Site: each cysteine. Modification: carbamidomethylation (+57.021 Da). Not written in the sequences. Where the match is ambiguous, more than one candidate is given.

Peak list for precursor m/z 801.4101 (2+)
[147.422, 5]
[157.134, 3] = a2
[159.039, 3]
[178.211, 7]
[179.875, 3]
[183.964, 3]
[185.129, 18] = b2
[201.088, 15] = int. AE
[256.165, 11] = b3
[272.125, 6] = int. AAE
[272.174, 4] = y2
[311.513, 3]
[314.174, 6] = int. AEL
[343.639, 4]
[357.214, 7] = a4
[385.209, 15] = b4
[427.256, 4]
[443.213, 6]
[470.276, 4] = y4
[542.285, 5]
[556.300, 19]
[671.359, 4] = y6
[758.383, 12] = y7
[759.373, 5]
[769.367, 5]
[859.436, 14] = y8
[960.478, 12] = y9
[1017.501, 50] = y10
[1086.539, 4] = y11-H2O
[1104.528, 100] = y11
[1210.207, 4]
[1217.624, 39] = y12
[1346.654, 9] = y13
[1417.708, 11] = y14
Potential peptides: {"LAAELSGTTSNSPTPR": "99%"}
PTMs: none
Share of listed intensity explained: 82%
Backbone bonds with an ion: 11 of 15
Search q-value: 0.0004
Source protein: F-actin monooxygenase (LOC113503945, A0A7E5WP12)
Protein's organism: Trichoplusia ni
Measured neutral mass: 1600.806 Da
Order taken from the database: L1-A2, N11-S12, P13-T14, P15-R16

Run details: The study covers Spodoptera frugiperda and Trichoplusia ni. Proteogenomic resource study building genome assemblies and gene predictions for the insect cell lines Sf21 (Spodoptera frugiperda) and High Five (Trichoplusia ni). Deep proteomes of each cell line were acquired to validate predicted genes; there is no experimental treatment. Recorded for this sample: strain: High Five; material: cells; extract: tryptic peptides, high pH reversed-phase prefractionated; method: MaxQuant Andromeda peak list, HCD FTMS. Digestion of the proteins employed trypsin. Charge deconvolution was applied to those fragments whose charge was readable.